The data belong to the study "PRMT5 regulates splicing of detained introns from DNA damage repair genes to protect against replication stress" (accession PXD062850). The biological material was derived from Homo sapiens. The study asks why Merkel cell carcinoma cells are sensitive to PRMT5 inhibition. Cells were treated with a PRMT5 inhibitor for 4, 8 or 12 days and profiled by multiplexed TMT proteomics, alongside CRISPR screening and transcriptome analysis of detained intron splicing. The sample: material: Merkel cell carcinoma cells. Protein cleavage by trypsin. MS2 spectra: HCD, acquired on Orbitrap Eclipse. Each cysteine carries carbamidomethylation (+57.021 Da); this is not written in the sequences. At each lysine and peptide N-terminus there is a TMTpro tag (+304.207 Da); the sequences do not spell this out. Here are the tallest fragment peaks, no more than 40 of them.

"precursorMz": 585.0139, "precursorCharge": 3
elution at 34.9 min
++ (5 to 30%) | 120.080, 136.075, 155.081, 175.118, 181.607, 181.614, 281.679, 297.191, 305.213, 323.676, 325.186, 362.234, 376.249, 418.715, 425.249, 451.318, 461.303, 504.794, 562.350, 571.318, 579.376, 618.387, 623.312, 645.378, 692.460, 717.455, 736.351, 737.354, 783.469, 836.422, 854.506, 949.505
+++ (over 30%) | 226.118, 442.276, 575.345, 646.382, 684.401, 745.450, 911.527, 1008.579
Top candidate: GVGGAVPGAVLEPVAR
How sure: near certain, 99%
PTMs: only the fixed ones
Calculated mass: 1752.0219 Da
Error: -1.1 ppm
Matched intensity: 74%
Cleavages seen: 12 of 15
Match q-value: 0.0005
Measured neutral mass: 1752.020 Da
Order not fixed by the main ion series: P13-A15
Ions assigned:
155.081	int(PG)
175.118	y1
226.118	int(PGA)
305.213	cleaved tag
325.186	int(GAVP)
362.234	b1
425.249	y4-NH3
442.276	y4
461.303	b2
504.794	y10++
571.318	y5
575.345	b4
618.387	a5
646.382	b5
684.401	y6
717.455	a6
745.450	b6
783.469	y7
854.506	y8
911.527	y9
1008.579	y10